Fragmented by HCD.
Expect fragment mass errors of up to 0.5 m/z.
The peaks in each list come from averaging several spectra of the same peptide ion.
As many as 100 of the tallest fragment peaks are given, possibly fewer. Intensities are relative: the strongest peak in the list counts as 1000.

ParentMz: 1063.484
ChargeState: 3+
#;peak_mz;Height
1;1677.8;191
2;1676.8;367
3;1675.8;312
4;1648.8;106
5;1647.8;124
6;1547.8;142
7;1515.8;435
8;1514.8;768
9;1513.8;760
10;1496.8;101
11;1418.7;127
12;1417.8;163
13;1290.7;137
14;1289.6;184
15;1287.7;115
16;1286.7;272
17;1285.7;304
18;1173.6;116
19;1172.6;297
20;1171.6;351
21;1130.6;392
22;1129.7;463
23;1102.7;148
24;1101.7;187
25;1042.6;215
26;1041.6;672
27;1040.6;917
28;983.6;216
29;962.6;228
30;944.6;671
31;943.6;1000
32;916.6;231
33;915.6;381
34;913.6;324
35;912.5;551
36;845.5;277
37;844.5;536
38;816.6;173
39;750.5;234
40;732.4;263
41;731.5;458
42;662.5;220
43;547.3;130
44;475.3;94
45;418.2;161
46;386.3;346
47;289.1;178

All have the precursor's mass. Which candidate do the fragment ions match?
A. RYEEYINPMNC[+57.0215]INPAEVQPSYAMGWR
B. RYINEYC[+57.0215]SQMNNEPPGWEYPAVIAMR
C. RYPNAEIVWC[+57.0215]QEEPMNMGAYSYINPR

RYPNAEIVWC[+57.0215]QEEPMNMGAYSYINPR, choice C. Matched b and y ions per candidate: 2 for A, 1 for B and 15 for C.

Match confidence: high
Ion assignments:
- y3, 386.3
- y5, 662.5
- y7, 912.5
- y8, 983.6
- y9, 1040.6
- y10, 1171.6
- y11, 1285.7
- y13, 1513.8
- b6, 731.5
- b7, 844.5
- b8, 943.6
- b9, 1129.7
- b10, 1289.6
- b11, 1417.8
- b13, 1675.8
- a7, 816.6
- a8, 915.6
- a9, 1101.7
- a13, 1647.8
- b7 isotope, 845.5
- y7 isotope, 913.6
- b8 isotope, 944.6
- y9 isotope, 1041.6
- b9 isotope, 1130.6
- y10 isotope, 1172.6
- y11 isotope, 1286.7
- b10 isotope, 1290.7
- b11 isotope, 1418.7
- y13 isotope, 1514.8
- b13 isotope, 1676.8